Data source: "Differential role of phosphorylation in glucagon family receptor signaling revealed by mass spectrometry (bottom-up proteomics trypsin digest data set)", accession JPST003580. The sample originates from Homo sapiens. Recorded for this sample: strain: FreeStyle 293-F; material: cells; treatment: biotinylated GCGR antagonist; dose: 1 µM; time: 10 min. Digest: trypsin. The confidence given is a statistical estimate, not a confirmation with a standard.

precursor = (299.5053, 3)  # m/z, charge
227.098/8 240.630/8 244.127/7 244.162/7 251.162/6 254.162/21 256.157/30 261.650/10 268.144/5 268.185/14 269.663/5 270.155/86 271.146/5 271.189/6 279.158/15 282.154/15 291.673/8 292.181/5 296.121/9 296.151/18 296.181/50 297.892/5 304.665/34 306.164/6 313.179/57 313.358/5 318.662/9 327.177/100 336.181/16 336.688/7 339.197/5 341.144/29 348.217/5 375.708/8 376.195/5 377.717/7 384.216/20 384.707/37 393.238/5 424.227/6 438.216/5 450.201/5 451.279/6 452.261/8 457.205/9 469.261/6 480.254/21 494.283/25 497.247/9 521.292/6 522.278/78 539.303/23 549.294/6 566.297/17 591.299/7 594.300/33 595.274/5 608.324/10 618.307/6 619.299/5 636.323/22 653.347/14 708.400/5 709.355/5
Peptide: RRPENPK (moderate)
Precursor neutral mass: 895.494 Da
Assigned peaks:
227.098/8[n/a] 240.630/8[n/a] 244.127/7[y4++] 244.162/7[y2+] 251.162/6[n/a] 254.162/21[int RP] 256.157/30[n/a] 261.650/10[n/a] 268.144/5[n/a] 268.185/14[n/a] 269.663/5[n/a] 270.155/86[b4++] 271.146/5[n/a] 271.189/6[n/a] 279.158/15[n/a] 282.154/15[n/a] 291.673/8[n/a] 292.181/5[n/a] 296.121/9[n/a] 296.151/18[n/a] 296.181/50[b2-NH3+] 297.892/5[n/a] 304.665/34[n/a] 306.164/6[n/a] 313.179/57[n/a] 313.358/5[n/a] 318.662/9[b5-NH3++] 327.177/100[b5++] 336.181/16[n/a] 336.688/7[n/a] 339.197/5[n/a] 341.144/29[int PEN] 348.217/5[n/a] 375.708/8[n/a] 376.195/5[n/a] 377.717/7[n/a] 384.216/20[n/a] 384.707/37[n/a] 393.238/5[b3-NH3+] 424.227/6[n/a] 438.216/5[n/a] 450.201/5[n/a] 451.279/6[n/a] 452.261/8[n/a] 457.205/9[n/a] 469.261/6[n/a] 480.254/21[n/a] 494.283/25[n/a] 497.247/9[int RPEN] 521.292/6[b4-H2O+] 522.278/78[b4-NH3+] 539.303/23[b4+] 549.294/6[n/a] 566.297/17[y5-H2O+] 591.299/7[n/a] 594.300/33[n/a] 595.274/5[n/a] 608.324/10[n/a] 618.307/6[n/a] 619.299/5[n/a] 636.323/22[b5-NH3+] 653.347/14[b5+] 708.400/5[n/a] 709.355/5[n/a]